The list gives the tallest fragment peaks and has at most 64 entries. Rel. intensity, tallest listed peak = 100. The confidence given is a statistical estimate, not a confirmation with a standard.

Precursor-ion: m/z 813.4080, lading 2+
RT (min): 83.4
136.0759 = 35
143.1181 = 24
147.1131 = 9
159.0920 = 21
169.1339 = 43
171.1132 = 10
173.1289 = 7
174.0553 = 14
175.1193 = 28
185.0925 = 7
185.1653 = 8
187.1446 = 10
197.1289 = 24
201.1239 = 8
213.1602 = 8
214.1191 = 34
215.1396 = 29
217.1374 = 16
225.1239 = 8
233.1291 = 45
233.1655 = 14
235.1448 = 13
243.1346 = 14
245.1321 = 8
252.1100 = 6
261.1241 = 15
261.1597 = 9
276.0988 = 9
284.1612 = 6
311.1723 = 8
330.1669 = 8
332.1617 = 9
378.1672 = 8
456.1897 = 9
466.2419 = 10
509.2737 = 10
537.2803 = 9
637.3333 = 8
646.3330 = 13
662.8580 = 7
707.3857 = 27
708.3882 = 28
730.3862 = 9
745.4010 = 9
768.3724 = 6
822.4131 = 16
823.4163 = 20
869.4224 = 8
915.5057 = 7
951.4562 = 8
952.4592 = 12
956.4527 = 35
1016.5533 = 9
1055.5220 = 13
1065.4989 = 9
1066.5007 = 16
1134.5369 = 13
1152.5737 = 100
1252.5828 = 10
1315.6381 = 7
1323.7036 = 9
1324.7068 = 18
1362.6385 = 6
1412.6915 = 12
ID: VNPYPVSTMYAIDR - 99%
Modifications: none
Precursor error: +5.9 ppm
Matched intensity: 32%
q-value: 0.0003
From protein: dTMP kinase (tmk, D5RBS9)
Assignments:
y(1)	175.1193
y(5)	637.3333
y(6)	768.3724
y(7)	869.4224
y(8)	956.4527
y(9)	1055.5220
y(10)	1152.5737
y(11)	1315.6381
y(12)	1412.6915
b(2)	214.1191
b(3)	311.1723
b(10)-18	1134.5369
int PVS	284.1612
imm. Y	136.0759

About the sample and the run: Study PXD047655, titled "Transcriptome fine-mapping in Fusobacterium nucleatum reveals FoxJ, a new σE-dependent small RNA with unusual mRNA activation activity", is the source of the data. The sample was prepared from Fusobacterium nucleatum subsp. nucleatum ATCC 23726. Sample conditions: strain: ATCC 23726; material: cells; genome: NZ_CP028109.1. enzyme=trypsin. Mass spectrometer Orbitrap Fusion, fragmentation HCD.